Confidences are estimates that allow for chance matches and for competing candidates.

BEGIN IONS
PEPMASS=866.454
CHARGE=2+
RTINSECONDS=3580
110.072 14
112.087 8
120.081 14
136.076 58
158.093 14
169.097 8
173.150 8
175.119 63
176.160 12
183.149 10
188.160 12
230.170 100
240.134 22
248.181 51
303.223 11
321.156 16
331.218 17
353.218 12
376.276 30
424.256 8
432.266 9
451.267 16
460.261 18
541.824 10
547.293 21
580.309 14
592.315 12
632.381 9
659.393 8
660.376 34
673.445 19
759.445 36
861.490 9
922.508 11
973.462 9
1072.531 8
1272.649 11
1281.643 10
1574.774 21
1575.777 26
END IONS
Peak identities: 175.119 y1 +R, 451.267 y3 +LY, 580.309 y4 +E, 973.462 y7 +YTE, 1072.531 y8 +V, 1272.649 y10 +SL, 331.218 b1 +[TMT6plex]-T, 460.261 b2 +E, 547.293 b3 +S, 660.376 b4 +L, 759.445 b5 +V, 922.508 b6 +Y, 1281.643 b9 +TEE, 158.093 y1-17, 321.156 y2-17, 303.223 a1, 432.266 a2, 632.381 a4, 112.087 Imm-R-17, 136.076 Imm-Y, 230.170 cleaved tag
Proposed peptides:
- [TMT6plex]-TESLVYTEELYR - confident, 99%
Chemical formula: C75[13C]4H123N16[15N]O26 | Explained intensity: 62% | Backbone bonds with an ion: 9 of 11 | Organism: Synechococcus elongatus | Observed mass: 1730.893 Da

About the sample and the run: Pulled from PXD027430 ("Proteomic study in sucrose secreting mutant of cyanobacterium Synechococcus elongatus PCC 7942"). The sample was prepared from Synechococcus elongatus PCC 7942 = FACHB-805. Recorded for this sample: strain: PCC 7942. Digestion: trypsin. Which instrument? Q Exactive HF.